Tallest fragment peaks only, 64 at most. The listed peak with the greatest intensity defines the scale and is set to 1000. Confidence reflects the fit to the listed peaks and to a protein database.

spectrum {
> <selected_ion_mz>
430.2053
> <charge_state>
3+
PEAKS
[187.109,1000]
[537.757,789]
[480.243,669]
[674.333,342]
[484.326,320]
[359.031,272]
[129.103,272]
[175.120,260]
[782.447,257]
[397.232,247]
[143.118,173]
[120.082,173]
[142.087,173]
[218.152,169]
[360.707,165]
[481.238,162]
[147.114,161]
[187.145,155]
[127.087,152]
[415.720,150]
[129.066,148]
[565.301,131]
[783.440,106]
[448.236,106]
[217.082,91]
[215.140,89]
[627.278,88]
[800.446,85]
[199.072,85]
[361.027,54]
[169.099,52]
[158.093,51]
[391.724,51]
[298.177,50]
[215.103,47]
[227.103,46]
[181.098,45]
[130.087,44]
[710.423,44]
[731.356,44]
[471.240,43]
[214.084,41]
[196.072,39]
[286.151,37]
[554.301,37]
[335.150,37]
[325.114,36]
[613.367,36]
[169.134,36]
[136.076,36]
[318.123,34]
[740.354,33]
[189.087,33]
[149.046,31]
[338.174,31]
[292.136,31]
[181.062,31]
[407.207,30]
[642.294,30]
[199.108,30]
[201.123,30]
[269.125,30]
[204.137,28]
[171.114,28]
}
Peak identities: y1 175.120; y2 335.150; y3 448.236; y5 674.333; y6^2+ 415.720; y7^2+ 480.243; y8^2+ 537.757; b2 215.103; y1-NH3 158.093; y2-NH3 318.123; y6-NH3^2+ 407.207; y7-H2O^2+ 471.240; a2 187.109; int. PE-CO 199.108; int. PE 227.103; int. ER 286.151
Top candidate: DVDERPELC[Carbamidomethyl]R [99%]
Mods: carbamidomethylation on C9; Chemical formula: C51H85N17O20S; Theoretical neutral mass: 1287.5877 Da; Error: +4.9 ppm; Intensity explained: 44%; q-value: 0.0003; Precursor neutral mass: 1287.594 Da; Order taken from the database: D1-V2, P6-E7

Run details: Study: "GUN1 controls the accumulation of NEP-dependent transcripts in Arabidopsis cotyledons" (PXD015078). Taxonomy: Arabidopsis thaliana. Conditions of this sample: strain: Col-0; genotype: wild type; material: seedlings (cotyledons); treatment: lincomycin; time: 6 days after sowing; extract: soluble protein fraction. Digestion was done with trypsin. Source instrument: Q Exactive.